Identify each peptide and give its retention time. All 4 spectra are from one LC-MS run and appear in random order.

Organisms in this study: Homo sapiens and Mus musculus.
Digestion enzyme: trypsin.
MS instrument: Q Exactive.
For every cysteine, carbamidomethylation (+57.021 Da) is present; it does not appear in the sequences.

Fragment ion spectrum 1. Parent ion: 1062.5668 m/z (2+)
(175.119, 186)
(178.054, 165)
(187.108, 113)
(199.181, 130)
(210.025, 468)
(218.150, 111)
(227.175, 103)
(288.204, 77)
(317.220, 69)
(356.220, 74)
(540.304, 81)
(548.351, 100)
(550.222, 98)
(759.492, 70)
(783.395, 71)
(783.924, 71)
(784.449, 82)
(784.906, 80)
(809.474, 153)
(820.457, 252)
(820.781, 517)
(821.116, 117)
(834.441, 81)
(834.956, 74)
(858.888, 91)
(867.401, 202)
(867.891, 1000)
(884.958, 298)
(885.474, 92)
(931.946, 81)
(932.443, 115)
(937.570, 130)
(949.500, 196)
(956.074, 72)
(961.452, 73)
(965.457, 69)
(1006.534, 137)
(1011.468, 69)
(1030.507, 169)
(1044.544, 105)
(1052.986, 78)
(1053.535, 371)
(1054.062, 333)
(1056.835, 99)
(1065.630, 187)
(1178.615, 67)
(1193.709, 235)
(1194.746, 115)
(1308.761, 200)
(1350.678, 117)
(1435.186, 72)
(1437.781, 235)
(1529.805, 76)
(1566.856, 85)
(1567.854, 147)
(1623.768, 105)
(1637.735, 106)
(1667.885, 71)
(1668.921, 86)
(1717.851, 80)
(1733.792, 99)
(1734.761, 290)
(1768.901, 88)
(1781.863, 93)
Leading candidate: LLETTEEDKQKNFLFLR (confidence 99%)
Fragment matches:
1054.062 → p-NH3++
884.958 → y14++
1193.709 → y9+
1437.781 → y11+
1308.761 → y10+
949.500 → y15++
1065.630 → y8+
175.119 → y1+
809.474 → y6+
1567.854 → y12+ isotope
199.181 → a2+
937.570 → y7+
227.175 → b2+
548.351 → y4+
1768.901 → y14+
1566.856 → y12+
834.441 → y13++
540.304 → b5-H2O+
288.204 → y2+
356.220 → b3+
783.924 → y12++
1667.885 → y13+
Recorded at 104.0 min

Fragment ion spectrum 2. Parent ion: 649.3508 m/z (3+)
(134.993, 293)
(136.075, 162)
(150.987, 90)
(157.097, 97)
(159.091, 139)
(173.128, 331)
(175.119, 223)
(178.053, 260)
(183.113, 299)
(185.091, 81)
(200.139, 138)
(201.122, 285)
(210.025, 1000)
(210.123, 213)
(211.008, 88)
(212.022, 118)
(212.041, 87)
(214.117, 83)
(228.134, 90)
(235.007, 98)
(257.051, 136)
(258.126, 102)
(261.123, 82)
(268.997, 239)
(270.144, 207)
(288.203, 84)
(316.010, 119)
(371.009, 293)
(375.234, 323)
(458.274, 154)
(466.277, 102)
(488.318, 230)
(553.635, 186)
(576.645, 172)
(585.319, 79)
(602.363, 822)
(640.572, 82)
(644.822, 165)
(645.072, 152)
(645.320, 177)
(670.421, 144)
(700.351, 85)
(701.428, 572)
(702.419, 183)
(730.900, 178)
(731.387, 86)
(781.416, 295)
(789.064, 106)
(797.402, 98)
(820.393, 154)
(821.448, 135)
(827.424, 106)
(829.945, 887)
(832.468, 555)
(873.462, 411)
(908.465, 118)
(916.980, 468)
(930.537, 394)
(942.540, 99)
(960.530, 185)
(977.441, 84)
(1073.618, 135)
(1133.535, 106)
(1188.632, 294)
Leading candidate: ISSPTGSKDLQMVNISLR (confidence 99%)
Fragment matches:
829.945 → y15++
602.363 → y5+
701.428 → y6+
832.468 → y7+
916.980 → y17++
873.462 → y16++
173.128 → a2+
375.234 → y3+
183.113 → b2-H2O+
781.416 → y14++
1188.632 → y10+
201.122 → b2+
488.318 → y4+
175.119 → y1+
270.144 → b3-H2O+
553.635 → y15+++
960.530 → y8+
730.900 → y13++
200.139 → internal-NI-CO
1073.618 → y9+
908.465 → y17-NH3++
157.097 → internal-SP-CO
228.134 → internal-NI
288.203 → y2+
214.117 → internal-VN
185.091 → internal-SP
Recorded at 104.3 min

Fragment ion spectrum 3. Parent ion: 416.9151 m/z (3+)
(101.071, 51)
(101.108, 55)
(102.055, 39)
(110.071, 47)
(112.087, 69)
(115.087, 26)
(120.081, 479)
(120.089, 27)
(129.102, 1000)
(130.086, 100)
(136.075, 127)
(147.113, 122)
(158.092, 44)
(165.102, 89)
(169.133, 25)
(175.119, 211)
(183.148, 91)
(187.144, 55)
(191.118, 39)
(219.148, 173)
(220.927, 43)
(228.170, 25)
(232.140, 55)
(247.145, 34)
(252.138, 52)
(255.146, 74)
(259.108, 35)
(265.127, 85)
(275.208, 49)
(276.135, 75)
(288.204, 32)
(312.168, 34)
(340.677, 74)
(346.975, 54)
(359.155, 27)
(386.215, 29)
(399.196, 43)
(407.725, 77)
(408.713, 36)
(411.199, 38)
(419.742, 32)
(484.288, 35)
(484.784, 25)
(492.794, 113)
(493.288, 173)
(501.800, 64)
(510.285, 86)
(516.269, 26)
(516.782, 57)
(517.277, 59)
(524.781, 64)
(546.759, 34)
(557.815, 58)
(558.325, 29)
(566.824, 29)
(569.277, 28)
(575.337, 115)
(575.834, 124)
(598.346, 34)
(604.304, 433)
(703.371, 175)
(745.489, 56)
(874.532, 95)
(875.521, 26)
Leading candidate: VFQETQKLKK (confidence 99%)
Fragment matches:
129.102 → y1-H2O+
120.081 → immonium F
219.148 → a2+
493.288 → y8-NH3++
575.834 → y9++ isotope
147.113 → y1+
575.337 → y9++
492.794 → y8-H2O++
130.086 → y1-NH3+
874.532 → y7+
501.800 → y8++
745.489 → y6+
101.108 → immonium K
101.071 → immonium Q
275.208 → y2+
102.055 → immonium E
247.145 → b2+
566.824 → y9-NH3++
359.155 → internal-QET
Recorded at 31.3 min

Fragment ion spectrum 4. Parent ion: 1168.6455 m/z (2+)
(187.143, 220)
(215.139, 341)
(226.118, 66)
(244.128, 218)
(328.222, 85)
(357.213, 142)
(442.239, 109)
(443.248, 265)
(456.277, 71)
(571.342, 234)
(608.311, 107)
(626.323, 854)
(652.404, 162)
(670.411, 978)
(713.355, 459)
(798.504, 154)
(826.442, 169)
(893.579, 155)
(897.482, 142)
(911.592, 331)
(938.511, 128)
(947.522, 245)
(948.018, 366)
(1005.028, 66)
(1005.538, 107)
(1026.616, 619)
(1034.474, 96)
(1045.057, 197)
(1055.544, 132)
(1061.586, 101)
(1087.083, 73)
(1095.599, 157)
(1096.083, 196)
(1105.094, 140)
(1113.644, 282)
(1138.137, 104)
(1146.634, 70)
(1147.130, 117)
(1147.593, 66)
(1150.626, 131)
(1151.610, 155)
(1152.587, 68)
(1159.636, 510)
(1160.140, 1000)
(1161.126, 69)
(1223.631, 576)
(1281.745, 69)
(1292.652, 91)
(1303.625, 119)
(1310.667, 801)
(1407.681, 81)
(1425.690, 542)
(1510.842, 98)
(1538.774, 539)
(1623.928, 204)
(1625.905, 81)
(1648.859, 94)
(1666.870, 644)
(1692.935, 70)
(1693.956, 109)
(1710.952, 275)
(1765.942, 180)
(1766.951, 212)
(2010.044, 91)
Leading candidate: TILDKVKLDSPAGTALSPSGHTK (confidence 99%)
Fragment matches:
1160.140 → p-NH3++
670.411 → b6+
626.323 → y6+
1310.667 → y14+
1666.870 → y17+
1026.616 → b9+
1223.631 → y13+
1425.690 → y15+
1538.774 → y16+
1159.636 → p-H2O++
713.355 → y7+
948.018 → b19++
215.139 → b2+
911.592 → b8+
1113.644 → b10+
1710.952 → b17+
443.248 → b4+
947.522 → y19++
571.342 → b5+
187.143 → a2+
244.128 → internal-DK
1766.951 → y18+ isotope
1623.928 → b16+
1045.057 → b21++
1765.942 → y18+
826.442 → y8+
652.404 → b6-H2O+
1095.599 → b22++
893.579 → b8-H2O+
798.504 → b7+
897.482 → y9+
357.213 → internal-LDK
1055.544 → y11+
938.511 → y19-H2O++
442.239 → y4+
1005.538 → y20++ isotope
608.311 → y6-H2O+
1061.586 → y21++
1510.842 → b15+
1648.859 → y17-H2O+
1292.652 → y14-H2O+
328.222 → b3+
1407.681 → y15-H2O+
1087.083 → b22-NH3++
456.277 → internal-LDKV
1692.935 → b17-H2O+
1281.745 → b12+
1005.028 → y20++
226.118 → internal-PAG
Recorded at 89.5 min